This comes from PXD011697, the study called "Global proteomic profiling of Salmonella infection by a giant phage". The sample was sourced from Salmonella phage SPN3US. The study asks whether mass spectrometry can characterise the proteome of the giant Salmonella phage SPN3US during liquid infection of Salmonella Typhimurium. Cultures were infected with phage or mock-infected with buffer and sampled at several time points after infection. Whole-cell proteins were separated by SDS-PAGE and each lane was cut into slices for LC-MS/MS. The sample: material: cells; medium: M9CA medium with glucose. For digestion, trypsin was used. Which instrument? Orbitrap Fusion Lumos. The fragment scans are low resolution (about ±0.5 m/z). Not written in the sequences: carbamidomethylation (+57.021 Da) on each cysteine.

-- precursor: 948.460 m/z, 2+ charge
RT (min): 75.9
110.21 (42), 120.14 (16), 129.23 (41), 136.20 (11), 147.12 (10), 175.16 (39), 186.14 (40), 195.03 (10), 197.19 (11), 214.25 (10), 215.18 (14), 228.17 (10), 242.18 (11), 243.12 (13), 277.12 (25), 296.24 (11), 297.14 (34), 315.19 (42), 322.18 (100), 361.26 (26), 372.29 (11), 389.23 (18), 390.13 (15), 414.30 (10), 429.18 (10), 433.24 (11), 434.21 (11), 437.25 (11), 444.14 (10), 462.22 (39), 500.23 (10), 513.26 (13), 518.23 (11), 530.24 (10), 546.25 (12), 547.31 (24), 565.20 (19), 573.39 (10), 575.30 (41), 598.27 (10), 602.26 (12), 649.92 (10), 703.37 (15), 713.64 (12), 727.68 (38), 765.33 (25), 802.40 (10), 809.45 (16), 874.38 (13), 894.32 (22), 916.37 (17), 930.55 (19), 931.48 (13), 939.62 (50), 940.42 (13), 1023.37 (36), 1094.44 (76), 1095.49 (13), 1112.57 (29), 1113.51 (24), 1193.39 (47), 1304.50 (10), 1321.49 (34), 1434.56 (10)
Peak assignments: y1 +R = 175.16, y2 +F = 322.18, y3 +D = 437.25, y4 +Q = 565.20, y6 +AE = 765.33, y7 +E = 894.32, y8 +E = 1023.37, y9 +A = 1094.44, y10 +V = 1193.39, y11 +Q = 1321.49, y12 +I = 1434.56, b2 +GK = 186.14, b3 +E = 315.19, b4 +F = 462.22, b5 +I = 575.30, b6 +Q = 703.37, b7 +V = 802.40, b3-H2O = 297.14, b4-H2O = 444.14, a4 = 434.21, a5 = 547.31, precursor-H2O(2+) = 939.62, imm F = 120.14, y9+i = 1095.49
Sequence: GKEFIQVAEEAEQDFR
Confidence: very high, 99%
Could also be: none close
Mods: none
Chemical formula: C83H126N22O29
Calculated mass: 1894.9061 Da
Matched intensity: 55%
Cleavages seen: 13 of 15
Residues whose order the peaks leave open: G1-K2, A11-E12